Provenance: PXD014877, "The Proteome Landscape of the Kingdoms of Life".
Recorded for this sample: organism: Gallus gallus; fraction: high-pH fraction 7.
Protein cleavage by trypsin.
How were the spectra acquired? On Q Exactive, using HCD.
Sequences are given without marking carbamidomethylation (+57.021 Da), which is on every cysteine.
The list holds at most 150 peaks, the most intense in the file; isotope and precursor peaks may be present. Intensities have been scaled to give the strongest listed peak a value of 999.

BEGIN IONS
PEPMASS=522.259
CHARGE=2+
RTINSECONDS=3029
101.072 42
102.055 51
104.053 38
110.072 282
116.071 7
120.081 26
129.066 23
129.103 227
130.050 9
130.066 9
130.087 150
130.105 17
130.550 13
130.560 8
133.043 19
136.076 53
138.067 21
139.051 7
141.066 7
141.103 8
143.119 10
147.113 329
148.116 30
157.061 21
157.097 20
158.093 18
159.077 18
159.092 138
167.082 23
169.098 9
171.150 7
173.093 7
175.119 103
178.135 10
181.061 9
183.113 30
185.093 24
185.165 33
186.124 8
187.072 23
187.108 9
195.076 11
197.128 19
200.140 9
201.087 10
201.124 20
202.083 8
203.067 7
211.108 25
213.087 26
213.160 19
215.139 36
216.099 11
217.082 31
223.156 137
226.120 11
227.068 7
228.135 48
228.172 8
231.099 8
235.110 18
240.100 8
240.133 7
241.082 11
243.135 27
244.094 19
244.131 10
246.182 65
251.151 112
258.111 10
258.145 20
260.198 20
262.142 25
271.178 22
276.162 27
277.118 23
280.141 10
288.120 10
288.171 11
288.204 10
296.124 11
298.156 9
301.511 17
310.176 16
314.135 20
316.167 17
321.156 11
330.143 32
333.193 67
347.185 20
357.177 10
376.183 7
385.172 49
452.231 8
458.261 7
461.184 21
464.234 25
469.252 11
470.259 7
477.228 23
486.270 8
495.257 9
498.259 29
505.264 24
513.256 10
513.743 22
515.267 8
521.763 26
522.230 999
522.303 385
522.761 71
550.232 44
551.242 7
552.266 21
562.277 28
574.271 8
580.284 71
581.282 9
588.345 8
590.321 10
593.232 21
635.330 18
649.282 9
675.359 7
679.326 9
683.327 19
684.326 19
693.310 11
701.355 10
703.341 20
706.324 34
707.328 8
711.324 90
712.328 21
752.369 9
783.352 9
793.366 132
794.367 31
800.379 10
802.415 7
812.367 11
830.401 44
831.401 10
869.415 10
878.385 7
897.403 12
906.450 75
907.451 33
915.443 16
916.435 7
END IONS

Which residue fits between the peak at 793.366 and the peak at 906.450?
The peaks are 113.084 apart, matching leucine or isoleucine (L/I) with residue mass 113.084.

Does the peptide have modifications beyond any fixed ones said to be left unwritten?
No, nothing to report.

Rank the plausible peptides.
HLNSQMWK
Conf.: almost certain

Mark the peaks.
101.072 → imm. Q
104.053 → imm. M
110.072 → imm. H
129.103 → y1-H2O+
130.087 → y1-NH3+
147.113 → y1+
148.116 → y1+ isotope
159.092 → imm. W
200.140 → int. LN-CO
202.083 → int. NS
216.099 → int. SQ
223.156 → a2+
228.135 → int. LN
251.151 → b2+
316.167 → y2-NH3+
330.143 → int. NSQ
333.193 → y2+
347.185 → b3-H2O+
461.184 → int. NSQM
464.234 → y3+
513.256 → parent-H2O++
513.743 → parent-NH3++
562.277 → b5-H2O+
580.284 → b5+
581.282 → b5+ isotope
679.326 → y5+
683.327 → a6+
693.310 → b6-H2O+
711.324 → b6+
712.328 → b6+ isotope
793.366 → y6+
794.367 → y6+ isotope
869.415 → a7+
897.403 → b7+
906.450 → y7+
907.451 → y7+ isotope